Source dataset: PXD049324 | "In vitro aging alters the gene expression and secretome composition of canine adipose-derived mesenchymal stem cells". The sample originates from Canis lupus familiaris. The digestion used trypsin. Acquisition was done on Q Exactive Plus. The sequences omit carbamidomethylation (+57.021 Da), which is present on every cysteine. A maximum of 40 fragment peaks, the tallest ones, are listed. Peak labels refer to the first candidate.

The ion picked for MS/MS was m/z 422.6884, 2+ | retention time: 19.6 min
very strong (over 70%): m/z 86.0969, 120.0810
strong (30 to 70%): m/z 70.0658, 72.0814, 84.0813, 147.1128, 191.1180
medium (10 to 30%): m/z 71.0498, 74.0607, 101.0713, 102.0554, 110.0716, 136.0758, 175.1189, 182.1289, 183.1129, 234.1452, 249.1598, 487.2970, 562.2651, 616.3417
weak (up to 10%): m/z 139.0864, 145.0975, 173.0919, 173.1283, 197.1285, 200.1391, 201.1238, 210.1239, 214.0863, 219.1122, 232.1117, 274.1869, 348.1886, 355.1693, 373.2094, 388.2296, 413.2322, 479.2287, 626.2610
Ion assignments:
* 147.1128 = y1
* 234.1452 = y2
* 348.1886 = y3
* 479.2287 = y4
* 626.2610 = y5
* 219.1122 = b2
* 562.2651 = y5-CH4SO
* 191.1180 = a2
* 84.0813 = imm(K-NH3)
* 120.0810 = imm(F)
Peptide call: AFM[+15.9949]MNSK
Conf.: 95%
Alternative assignments: nothing close
Monoisotopic mass: 843.3619 Da
Precursor error: +0.4 ppm
Bond coverage: 5 of 6
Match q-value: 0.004
Protein's organism: Canis lupus
Measured neutral mass: 843.362 Da
Order not fixed by the main ion series: A1-F2